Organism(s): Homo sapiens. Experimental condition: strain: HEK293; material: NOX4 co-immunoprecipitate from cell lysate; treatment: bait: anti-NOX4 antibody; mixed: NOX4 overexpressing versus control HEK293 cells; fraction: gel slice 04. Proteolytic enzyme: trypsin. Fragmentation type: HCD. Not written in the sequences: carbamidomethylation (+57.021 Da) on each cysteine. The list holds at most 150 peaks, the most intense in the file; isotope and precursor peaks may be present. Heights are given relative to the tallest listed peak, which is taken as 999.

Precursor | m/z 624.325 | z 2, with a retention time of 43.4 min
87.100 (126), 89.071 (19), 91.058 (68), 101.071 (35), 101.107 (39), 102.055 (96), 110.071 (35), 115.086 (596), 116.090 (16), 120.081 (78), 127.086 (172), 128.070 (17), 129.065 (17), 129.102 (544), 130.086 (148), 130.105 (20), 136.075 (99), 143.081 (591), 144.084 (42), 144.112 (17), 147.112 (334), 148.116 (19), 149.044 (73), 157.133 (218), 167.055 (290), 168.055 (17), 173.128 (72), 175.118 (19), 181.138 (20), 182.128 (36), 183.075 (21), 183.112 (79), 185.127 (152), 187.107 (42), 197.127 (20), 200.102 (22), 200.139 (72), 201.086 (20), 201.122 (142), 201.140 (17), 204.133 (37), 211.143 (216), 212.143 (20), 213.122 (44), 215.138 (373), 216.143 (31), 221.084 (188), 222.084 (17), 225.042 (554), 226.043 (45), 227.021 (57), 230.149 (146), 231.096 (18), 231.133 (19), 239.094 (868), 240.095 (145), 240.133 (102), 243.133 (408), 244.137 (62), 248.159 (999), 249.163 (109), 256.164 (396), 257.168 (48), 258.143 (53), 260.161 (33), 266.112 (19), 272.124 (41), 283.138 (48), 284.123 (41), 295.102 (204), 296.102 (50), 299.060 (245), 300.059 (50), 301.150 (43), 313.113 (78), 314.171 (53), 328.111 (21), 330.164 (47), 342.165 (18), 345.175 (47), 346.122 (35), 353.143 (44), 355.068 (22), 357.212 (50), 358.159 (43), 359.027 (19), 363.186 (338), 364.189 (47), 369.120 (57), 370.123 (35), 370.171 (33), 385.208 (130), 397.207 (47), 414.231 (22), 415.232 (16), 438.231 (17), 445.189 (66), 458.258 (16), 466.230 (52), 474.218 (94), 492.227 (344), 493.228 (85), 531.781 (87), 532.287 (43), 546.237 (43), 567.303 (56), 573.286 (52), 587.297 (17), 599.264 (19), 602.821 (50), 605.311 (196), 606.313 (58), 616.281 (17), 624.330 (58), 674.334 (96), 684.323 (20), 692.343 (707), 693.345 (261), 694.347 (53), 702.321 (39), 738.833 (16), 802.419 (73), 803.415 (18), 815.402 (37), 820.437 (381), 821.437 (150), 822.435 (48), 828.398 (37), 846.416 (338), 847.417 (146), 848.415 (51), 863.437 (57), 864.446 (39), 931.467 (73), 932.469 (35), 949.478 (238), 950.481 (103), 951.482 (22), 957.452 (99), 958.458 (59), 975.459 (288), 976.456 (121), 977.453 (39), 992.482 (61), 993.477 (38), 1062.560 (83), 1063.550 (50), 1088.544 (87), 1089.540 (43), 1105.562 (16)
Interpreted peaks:
- 147.112: y1 +K
- 248.159: y2 +T
- 363.186: y3 +D
- 492.227: y4 +E
- 605.311: y5 +L
- 692.343: y6 +S
- 820.437: y7 +K
- 949.478: y8 +E
- 1062.560: y9 +L
- 531.781: y9^2
- 567.303: y10^2 +A
- 129.102: y1-18
- 130.086: y1-17
- 230.149: y2-18
- 231.133: y2-17
- 345.175: y3-18
- 474.218: y4-18
- 587.297: y5-18
- 674.334: y6-18
- 802.419: y7-18
- 931.467: y8-18
- 314.171: int. ALE
- 328.111: int. EDT-18
- 330.164: int. SLE
- 346.122: int. EDT
- 358.159: int. LED
- 445.189: int. SLED
- 458.258: int. LEKS
- 101.107: imm(K)
- 102.055: imm(E)
- 130.105: y1-18 isotope
- 148.116: y1 isotope
- 249.163: y2 isotope
- 364.189: y3 isotope
- 493.228: y4 isotope
- 532.287: y9^2 isotope
- 606.313: y5 isotope
- 693.345: y6 isotope
- 694.347: y6 2nd isotope
- 803.415: y7-18 isotope
- 821.437: y7 isotope
- 822.435: y7 2nd isotope
- 932.469: y8-18 isotope
- 950.481: y8 isotope
- 951.482: y8 2nd isotope
Peptide call: (carb)-AALEKSLEDTK
Certainty: near certain
Modifications: carbamylation on the N-terminus | Molecular formula: C52H90N14O21 | Matched intensity: 39% | Source protein: Keratin, type I cytoskeletal 9 (KRT9, P35527) | Residues: 392-402